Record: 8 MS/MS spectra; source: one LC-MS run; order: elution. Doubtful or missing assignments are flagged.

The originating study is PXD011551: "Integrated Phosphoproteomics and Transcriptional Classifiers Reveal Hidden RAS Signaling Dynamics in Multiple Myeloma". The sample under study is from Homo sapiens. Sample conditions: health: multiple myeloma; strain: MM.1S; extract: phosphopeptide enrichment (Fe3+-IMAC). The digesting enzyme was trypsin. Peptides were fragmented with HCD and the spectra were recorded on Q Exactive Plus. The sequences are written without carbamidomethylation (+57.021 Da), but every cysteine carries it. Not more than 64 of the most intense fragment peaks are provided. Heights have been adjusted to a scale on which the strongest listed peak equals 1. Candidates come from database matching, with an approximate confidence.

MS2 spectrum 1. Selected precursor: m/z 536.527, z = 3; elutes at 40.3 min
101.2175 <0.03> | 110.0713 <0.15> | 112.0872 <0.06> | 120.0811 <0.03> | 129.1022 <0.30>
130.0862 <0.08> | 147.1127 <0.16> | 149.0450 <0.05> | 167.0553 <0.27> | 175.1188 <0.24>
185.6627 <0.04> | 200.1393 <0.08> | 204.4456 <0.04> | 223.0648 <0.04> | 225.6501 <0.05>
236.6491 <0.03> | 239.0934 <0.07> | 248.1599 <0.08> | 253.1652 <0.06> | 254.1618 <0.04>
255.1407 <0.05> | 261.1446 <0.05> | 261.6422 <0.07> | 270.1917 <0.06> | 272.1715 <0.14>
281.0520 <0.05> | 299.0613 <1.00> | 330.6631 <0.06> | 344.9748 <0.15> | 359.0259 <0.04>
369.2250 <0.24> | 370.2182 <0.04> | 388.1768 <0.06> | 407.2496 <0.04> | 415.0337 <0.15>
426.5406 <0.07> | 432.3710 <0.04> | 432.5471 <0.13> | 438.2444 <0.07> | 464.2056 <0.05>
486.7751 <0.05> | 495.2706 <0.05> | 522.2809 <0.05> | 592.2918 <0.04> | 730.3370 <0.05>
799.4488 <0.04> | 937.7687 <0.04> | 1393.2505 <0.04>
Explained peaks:
y1 +R: 175.1188
y2 +P: 272.1715
y3 +P: 369.2250
b2 +IR: 270.1917
b3 +H: 407.2496
b4 +D: 522.2809
b4(2+): 261.6422
y2-H2O: 254.1618
y4-H3PO4: 438.2444
b2-NH3: 253.1652
immonium H: 110.0713
immonium R-NH3: 112.0872
Candidate: IRHDS[Phospho]S[Phospho]DTS[Phospho]PPR - low, 40% or IRHDSS[Phospho]DT[Phospho]S[Phospho]PPR - very low, 35% or IRHDS[Phospho]SDT[Phospho]S[Phospho]PPR - very low, 20%

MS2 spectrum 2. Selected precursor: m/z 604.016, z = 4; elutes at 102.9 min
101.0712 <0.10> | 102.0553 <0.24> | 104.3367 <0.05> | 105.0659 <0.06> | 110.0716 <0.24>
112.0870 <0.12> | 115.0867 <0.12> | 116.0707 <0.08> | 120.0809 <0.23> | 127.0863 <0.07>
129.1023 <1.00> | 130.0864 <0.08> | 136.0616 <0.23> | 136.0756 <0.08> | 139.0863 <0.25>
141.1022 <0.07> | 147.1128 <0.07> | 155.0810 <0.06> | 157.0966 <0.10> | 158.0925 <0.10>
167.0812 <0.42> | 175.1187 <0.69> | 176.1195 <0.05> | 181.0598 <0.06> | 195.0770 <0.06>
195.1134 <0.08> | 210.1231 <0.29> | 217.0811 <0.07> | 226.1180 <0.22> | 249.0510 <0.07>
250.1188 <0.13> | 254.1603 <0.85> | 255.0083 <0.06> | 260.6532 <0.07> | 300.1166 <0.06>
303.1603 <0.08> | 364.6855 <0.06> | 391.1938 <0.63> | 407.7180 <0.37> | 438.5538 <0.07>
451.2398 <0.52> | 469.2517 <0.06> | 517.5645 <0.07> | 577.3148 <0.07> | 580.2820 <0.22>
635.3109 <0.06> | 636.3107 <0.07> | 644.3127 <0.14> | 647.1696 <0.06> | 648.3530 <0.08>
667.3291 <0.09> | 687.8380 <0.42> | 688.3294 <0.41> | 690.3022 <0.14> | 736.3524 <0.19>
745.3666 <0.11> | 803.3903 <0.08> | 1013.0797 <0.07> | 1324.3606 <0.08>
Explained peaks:
y1 +R: 175.1187
y3 +SE: 391.1938
y6 +PSD: 690.3022
y7 +L: 803.3903
y10(2+) +AER: 580.2820
y11(2+) +Q: 644.3127
y12(2+) +S: 687.8380
y13(2+) +P: 736.3524
b2 +RP: 254.1603
y1-NH3: 158.0925
y11-H2O(2+): 635.3109
b4-H3PO4: 451.2398
b6-H3PO4(2+): 303.1603
int(PGA): 226.1180
int(PSD): 300.1166
immonium Q: 101.0712
immonium E: 102.0553
immonium R-NH3: 112.0870
Candidate: RPQS[Phospho]PGAS[Phospho]PSQAERLPSDSER at M+1 - high, 98%
Theoretical neutral mass: 2411.0268 Da
Matched intensity: 46%

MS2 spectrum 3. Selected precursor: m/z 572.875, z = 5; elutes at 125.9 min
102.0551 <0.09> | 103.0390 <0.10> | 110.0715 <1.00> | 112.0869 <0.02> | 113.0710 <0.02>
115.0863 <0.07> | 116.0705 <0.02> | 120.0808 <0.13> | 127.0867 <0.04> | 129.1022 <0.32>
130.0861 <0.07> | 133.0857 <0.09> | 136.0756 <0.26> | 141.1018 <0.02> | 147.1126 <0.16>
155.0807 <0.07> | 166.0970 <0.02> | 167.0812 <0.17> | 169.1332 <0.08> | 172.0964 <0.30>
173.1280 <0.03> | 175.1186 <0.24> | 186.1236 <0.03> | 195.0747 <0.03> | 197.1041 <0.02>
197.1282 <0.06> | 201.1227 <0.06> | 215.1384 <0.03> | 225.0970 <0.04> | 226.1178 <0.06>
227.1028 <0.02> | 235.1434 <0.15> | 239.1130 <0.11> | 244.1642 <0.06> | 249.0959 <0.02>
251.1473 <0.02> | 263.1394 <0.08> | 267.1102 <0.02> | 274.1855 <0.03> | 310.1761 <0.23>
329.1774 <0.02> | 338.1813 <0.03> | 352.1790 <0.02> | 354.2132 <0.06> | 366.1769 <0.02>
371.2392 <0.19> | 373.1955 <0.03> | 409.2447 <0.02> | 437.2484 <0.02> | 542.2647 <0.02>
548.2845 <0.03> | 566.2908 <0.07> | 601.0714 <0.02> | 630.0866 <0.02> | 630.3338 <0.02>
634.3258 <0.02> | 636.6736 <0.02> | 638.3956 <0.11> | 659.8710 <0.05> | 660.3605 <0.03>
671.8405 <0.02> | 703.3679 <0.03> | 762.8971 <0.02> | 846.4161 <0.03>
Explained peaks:
y1 +R: 175.1186
y2 +V: 274.1855
y3 +P: 371.2392
y3(2+): 186.1236
y6 +PGI: 638.3956
b2 +HT: 239.1130
b3 +V: 338.1813
b4 +V: 437.2484
b5 +E: 566.2908
b6(2+) +H: 352.1790
y3-NH3: 354.2132
b5-H2O: 548.2845
int(VEH): 366.1769
immonium E: 102.0551
immonium H: 110.0715
immonium R-NH3: 112.0869
Candidate: HTVVEHLVSHHS[Phospho]PQRTES[Phospho]PGIPVR at M+1 - low, 45% or HTVVEHLVS[Phospho]HHSPQRTES[Phospho]PGIPVR at M+1 - very low, 30% or something unlisted - very low, 25%

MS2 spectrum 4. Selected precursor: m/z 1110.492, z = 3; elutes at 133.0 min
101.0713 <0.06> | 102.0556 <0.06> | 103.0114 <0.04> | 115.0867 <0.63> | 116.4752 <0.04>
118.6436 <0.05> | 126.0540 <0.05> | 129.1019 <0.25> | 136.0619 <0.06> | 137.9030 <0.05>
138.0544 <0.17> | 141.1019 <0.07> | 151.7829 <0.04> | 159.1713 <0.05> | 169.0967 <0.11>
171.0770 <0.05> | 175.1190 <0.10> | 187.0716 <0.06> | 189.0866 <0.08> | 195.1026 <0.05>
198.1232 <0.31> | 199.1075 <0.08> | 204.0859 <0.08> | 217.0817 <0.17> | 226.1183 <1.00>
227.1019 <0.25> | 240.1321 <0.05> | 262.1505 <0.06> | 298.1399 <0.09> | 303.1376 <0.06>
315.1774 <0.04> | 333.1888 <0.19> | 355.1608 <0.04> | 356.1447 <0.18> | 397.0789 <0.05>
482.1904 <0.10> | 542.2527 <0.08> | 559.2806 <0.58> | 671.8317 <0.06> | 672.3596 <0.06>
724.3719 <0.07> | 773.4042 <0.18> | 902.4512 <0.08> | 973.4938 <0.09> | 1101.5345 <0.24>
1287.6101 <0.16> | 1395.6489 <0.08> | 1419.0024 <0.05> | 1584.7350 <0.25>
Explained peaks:
y1 +R: 175.1190
y2 +S: 262.1505
y3 +A: 333.1888
y5 +PE: 559.2806
y6 +L: 672.3596
y7 +T: 773.4042
y8 +E: 902.4512
y9 +A: 973.4938
y11 +GA: 1101.5345
y13 +GE: 1287.6101
y16 +PAE: 1584.7350
b2 +SE: 217.0817
y3-H2O: 315.1774
y5-NH3: 542.2527
a2: 189.0866
int(PAG): 226.1183
int(APA): 240.1321
int(PAE): 298.1399
int(EPQ): 355.1608
int(PEE): 356.1447
immonium Q: 101.0713
immonium E: 102.0556
Candidate: SEPQPEEGS[Phospho]PAGGQKGGAPAEGEGAAETLPEASR at M+1 - fairly high, 85% or something unlisted - very low, 15%
Theoretical neutral mass: 3327.4529 Da
Matched intensity: 56%

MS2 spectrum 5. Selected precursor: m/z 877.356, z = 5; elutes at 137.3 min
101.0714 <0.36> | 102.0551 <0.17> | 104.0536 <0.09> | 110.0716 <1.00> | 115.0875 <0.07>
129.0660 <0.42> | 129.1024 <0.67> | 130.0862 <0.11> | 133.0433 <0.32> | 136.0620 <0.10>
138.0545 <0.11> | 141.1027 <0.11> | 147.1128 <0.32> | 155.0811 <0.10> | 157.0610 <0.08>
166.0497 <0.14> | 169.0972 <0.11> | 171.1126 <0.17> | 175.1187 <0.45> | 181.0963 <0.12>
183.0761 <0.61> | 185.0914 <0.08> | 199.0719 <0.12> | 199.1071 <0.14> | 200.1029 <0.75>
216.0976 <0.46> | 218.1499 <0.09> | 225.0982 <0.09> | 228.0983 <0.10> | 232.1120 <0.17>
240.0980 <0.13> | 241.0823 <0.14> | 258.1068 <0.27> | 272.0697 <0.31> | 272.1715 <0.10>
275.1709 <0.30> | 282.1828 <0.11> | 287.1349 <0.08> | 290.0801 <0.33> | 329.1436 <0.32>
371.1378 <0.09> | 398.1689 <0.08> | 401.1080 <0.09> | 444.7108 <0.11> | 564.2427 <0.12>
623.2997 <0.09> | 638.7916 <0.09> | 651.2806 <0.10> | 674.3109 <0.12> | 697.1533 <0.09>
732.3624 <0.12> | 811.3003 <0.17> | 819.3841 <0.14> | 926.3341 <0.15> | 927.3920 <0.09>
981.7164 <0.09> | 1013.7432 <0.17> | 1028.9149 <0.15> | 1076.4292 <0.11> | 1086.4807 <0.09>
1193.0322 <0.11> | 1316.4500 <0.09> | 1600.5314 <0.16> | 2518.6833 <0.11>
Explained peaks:
y1 +K: 147.1128
y2 +A: 218.1499
y3 +G: 275.1709
y5 +CE: 564.2427
y6 +S: 651.2806
y7 +C: 811.3003
y8 +D: 926.3341
b2 +AQ: 200.1029
b3 +E: 329.1436
y1-H2O: 129.1024
y1-NH3: 130.0862
b2-NH3: 183.0761
int(EGA-H2O): 240.0980
int(EGA): 258.1068
int(PAL): 282.1828
int(SQA): 287.1349
immonium Q: 101.0714
immonium E: 102.0551
immonium M: 104.0536
immonium H: 110.0716
immonium C(cam): 133.0433
Candidate: AQECVSQASS[Phospho]PTPPHGYAHQPALMHSESMEEDCSCEGAK at M+2 - very low, 15% or AQECVSQASSPTPPHGYAHQPALMHSES[Phospho]MEEDCSCEGAK at M+2 - very low, 10% or AQECVS[Phospho]QASSPTPPHGYAHQPALMHSESMEEDCSCEGAK at M+2 - very low, 10% or AQECVSQASSPTPPHGYAHQPALMHS[Phospho]ESMEEDCSCEGAK at M+2 - very low, 5% or something unlisted - low, 60%

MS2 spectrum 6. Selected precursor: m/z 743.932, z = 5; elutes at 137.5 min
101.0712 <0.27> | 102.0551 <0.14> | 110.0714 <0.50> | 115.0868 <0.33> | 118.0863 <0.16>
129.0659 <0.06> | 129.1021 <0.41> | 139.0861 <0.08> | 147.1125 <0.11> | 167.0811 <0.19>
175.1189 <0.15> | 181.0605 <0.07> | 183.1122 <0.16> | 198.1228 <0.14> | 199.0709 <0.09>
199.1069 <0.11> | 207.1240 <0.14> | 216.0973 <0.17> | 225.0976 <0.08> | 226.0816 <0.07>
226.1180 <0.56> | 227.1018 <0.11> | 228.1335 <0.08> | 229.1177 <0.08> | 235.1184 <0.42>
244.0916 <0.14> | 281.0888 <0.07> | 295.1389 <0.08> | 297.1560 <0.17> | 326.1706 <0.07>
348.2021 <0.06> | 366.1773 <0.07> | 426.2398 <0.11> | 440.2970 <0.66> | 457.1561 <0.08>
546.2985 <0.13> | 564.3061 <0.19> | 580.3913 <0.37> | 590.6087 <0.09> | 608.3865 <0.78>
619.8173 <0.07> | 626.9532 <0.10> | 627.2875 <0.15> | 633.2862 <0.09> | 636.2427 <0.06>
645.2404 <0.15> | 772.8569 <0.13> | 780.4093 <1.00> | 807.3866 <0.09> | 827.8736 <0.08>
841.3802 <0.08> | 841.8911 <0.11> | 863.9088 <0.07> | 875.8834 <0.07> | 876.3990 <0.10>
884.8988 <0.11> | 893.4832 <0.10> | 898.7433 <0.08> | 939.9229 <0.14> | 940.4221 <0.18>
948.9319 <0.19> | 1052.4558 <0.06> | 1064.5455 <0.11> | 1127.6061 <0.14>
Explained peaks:
y1 +V: 118.0863
b4: 440.2970
b6 +PA: 608.3865
b10: 1064.5455
b15(2+): 772.8569
b16(2+) +H: 841.3802
b17(2+) +S: 884.8988
b18(2+) +Q: 948.9319
y2-H2O: 228.1335
y2-NH3: 229.1177
y3-NH3: 326.1706
b18-H2O(2+): 939.9229
b18-NH3(2+): 940.4221
a6: 580.3913
int(GPA): 226.1180
int(PQA): 297.1560
int(PEDD): 457.1561
immonium Q: 101.0712
immonium E: 102.0551
immonium H: 110.0714
Candidate: RLLGPAPEDDGGHNDHSQPQASQDQDSHTLS[Phospho]PQV at M+2 - low, 40% or RLLGPAPEDDGGHNDHSQPQASQDQDS[Phospho]HTLSPQV at M+2 - very low, 5% or RLLGPAPEDDGGHNDHSQPQAS[Phospho]QDQDSHTLSPQV at M+2 - very low, 5% or something unlisted - low, 50%

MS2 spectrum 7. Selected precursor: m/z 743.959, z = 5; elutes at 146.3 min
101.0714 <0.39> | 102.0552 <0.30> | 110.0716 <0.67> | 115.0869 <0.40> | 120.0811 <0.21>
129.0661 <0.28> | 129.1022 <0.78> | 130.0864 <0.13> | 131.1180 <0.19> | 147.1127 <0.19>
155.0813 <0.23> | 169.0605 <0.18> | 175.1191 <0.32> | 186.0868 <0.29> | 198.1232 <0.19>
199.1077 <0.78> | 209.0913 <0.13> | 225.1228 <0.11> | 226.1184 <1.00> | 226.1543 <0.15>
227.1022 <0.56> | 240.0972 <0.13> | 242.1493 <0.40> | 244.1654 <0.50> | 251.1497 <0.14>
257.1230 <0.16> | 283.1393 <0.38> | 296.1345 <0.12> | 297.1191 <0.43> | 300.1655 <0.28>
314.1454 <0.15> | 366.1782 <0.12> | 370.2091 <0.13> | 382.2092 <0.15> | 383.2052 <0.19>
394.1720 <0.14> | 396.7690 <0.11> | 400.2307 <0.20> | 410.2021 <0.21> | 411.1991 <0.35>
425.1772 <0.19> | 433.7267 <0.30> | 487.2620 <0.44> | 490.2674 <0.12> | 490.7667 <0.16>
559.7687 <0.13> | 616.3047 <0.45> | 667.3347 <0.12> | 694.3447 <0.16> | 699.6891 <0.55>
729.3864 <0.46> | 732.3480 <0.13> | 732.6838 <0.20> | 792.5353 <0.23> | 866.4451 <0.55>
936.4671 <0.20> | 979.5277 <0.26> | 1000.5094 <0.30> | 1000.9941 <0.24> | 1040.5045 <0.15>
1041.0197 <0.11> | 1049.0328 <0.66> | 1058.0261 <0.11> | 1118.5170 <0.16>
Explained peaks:
y1 +R: 175.1191
y3 +PQ: 400.2307
y4 +S: 487.2620
y5 +E: 616.3047
y6 +L: 729.3864
y7 +H: 866.4451
y7(2+): 433.7267
y8 +L: 979.5277
y8(2+): 490.2674
y19(3+): 732.3480
b2 +LQ: 242.1493
b3 +Q: 370.2091
y3-NH3: 383.2052
y11-NH3(2+): 667.3347
y16-H3PO4(2+): 936.4671
y18-H3PO4(2+): 1000.5094
y19-H3PO4(2+): 1049.0328
b2-NH3: 225.1228
b4-NH3: 410.2021
int(GAG): 186.0868
int(PGA): 226.1184
int(QGA): 257.1230
int(PQG): 283.1393
int(QQG): 314.1454
int(DLH): 366.1782
int(PQGQ): 411.1991
immonium Q: 101.0714
immonium E: 102.0552
immonium H: 110.0716
y8(2+) 13C: 490.7667
y19(3+) 13C: 732.6838
Candidate: LQQGAGLESPQGQPEPGAAS[Phospho]PQRQQDLHLESPQR at M+1 - fairly high, 85% or something unlisted - very low, 15%
Theoretical neutral mass: 3713.7547 Da
Matched intensity: 54%

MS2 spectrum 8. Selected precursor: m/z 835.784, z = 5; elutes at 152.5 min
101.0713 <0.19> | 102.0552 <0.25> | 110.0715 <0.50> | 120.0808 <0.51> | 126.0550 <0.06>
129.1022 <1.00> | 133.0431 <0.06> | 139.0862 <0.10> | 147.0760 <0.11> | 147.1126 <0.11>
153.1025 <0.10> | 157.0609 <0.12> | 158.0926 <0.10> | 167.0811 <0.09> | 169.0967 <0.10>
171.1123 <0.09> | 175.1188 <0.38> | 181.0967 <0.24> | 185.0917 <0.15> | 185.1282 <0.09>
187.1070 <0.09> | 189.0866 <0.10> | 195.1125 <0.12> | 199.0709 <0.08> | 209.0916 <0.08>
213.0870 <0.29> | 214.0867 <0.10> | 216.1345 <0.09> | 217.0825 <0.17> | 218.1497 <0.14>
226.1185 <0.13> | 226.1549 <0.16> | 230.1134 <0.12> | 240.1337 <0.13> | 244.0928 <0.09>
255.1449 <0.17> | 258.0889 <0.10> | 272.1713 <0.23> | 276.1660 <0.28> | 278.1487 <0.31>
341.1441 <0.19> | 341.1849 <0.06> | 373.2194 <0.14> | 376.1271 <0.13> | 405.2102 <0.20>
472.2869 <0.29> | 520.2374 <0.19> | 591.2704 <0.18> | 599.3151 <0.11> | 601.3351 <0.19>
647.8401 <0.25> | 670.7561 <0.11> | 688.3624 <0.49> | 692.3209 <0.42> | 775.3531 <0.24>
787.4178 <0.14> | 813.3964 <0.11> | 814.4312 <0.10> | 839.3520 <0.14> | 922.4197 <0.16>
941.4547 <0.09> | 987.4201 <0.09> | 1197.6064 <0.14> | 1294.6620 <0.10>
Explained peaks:
y1 +R: 175.1188
y2 +T: 276.1660
y3 +E: 405.2102
y4 +D: 520.2374
y5 +A: 591.2704
y6 +T: 692.3209
y7 +M[Oxidation]: 839.3520
b2 +KP: 226.1549
b10: 941.4547
y1-NH3: 158.0926
y7-CH4SO: 775.3531
b16-H3PO4(2+): 813.3964
b17-NH3(2+): 922.4197
int(PDQ): 341.1441
immonium Q: 101.0713
immonium E: 102.0552
immonium H: 110.0715
immonium F: 120.0808
Candidate: KPSGLNGEASKS[Phospho]QEMVHLVNKESSETPDQFM[Oxidation]TADETR at M+1 - very low, 25% or KPSGLNGEASKSQEMVHLVNKESSET[Phospho]PDQFM[Oxidation]TADETR at M+1 - very low, 25% or KPS[Phospho]GLNGEASKSQEMVHLVNKESSETPDQFM[Oxidation]TADETR at M+1 - very low, 20% or KPSGLNGEAS[Phospho]KSQEMVHLVNKESSETPDQFM[Oxidation]TADETR at M+1 - very low, 10% or something unlisted - very low, 20%